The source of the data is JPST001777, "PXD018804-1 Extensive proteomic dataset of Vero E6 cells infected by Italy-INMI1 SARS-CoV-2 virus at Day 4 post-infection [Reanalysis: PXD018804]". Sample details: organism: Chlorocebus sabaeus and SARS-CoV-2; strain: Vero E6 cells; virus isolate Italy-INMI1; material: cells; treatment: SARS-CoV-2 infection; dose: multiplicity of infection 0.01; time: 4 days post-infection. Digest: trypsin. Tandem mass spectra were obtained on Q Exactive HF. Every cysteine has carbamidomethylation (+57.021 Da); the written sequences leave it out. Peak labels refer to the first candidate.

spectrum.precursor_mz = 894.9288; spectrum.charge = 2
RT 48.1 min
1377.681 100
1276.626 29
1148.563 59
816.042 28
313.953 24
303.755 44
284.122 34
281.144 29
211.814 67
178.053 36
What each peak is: y12 1377.681, y10 1148.563, b3 284.122, y11 1276.626
Candidate: GPEQTQGNFGDQELIR
Match probability: 90%
PTMs: none
Share of listed intensity explained: 49%
Backbone bonds with an ion: 4 of 15
Measured neutral mass: 1787.843 Da
Order not shown by the fragments: G1-E3, G7-R16